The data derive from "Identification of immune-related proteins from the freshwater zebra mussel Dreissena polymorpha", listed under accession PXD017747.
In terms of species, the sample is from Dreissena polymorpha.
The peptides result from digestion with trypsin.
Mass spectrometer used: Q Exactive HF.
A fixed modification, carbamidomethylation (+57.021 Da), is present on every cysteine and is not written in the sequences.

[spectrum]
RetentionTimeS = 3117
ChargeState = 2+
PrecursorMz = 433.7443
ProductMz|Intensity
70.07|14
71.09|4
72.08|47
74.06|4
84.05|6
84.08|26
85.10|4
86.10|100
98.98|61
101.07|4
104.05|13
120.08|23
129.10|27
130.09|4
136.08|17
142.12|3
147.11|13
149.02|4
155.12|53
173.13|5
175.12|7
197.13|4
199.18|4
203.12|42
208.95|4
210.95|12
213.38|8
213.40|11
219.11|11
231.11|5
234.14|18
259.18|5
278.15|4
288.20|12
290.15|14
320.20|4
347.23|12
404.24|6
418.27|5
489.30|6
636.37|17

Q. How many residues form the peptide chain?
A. It has 8 residues.

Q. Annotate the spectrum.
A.
ion	m/z
y1	147.11
y2	234.14
y3	347.23
y4	418.27
y5	489.30
y6	636.37
b2	231.11
y1-18	129.10
y1-17	130.09
a2	203.12
internal-FA	219.11
internal-FAA	290.15
V immonium	72.08
K-17 immonium	84.08
L/I immonium	86.10
M immonium	104.05
F immonium	120.08

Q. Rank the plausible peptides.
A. VMFAALSK
Estimated confidence: 0.99

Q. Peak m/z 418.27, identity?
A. mz=418.27; ion=y4; description=the last 4 residues (ALSK), charge 1+

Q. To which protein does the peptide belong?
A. NACHT domain-containing protein (DPMN_184236, A0A9D4I4D2), residues 930 to 937 (not unique: other genes encoding it, 1).

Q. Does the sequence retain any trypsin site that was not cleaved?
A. None present.